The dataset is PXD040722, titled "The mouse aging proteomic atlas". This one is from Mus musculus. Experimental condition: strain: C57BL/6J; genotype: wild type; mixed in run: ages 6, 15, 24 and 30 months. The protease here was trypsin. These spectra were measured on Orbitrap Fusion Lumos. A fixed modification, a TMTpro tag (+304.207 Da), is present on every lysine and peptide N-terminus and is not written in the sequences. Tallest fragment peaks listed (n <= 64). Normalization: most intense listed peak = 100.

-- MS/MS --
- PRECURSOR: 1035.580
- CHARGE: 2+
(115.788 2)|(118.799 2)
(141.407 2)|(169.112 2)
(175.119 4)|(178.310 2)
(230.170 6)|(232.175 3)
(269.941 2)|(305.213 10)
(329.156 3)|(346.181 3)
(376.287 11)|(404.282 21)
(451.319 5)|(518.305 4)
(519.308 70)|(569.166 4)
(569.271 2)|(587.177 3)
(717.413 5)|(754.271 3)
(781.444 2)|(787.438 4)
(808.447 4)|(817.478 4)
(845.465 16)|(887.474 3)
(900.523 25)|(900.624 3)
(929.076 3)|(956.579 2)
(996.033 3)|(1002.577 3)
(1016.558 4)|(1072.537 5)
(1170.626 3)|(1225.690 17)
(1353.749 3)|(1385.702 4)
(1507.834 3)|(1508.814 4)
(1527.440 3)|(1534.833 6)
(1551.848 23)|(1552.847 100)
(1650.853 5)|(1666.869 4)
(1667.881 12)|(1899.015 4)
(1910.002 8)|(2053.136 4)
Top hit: VDPTQPIDLTQLVNGR
Match confidence: 99%
Not ruled out: n/a
Elemental formula: C84[13C]7H153N23[15N]2O29
Matched intensity: 51%
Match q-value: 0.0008
From protein: Large ribosomal subunit protein uL15m (Mrpl15, Q9CPR5)
Precursor neutral mass: 2069.145 Da
Order not shown by the fragments: P3-T4, P6-D8, T10-V13, N14-G15
Matched peaks:
175.119,y1
346.181,y3
787.438,y7
900.523,y8
1225.690,y11
1353.749,y12
1551.848,y14
1666.869,y15
404.282,b1
519.308,b2
717.413,b4
845.465,b5
1170.626,b8
329.156,y3-NH3
1534.833,y14-NH3
376.287,a1
305.213,tag ion